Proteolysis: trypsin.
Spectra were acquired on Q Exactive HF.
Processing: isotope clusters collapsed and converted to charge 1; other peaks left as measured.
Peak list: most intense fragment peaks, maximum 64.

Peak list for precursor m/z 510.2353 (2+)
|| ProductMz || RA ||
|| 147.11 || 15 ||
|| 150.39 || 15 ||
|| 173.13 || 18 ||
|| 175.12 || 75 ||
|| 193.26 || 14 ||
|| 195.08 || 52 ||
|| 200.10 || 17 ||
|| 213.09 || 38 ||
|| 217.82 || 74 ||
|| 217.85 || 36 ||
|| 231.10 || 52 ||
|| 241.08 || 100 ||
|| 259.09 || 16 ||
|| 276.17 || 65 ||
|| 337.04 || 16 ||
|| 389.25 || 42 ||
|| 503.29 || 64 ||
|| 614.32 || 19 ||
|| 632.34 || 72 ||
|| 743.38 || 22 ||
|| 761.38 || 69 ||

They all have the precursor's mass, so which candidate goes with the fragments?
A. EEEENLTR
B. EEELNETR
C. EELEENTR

The answer is A. Compare the matched b and y ions: 7 for A, 5 for B and 4 for C.

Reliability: very high
Annotation:
y1+ 175.12
a2+ 231.10
b2-H2O+ 241.08
b2+ 259.09
y2+ 276.17
y3+ 389.25
y4+ 503.29
y5-H2O+ 614.32
y5+ 632.34
y6-H2O+ 743.38
y6+ 761.38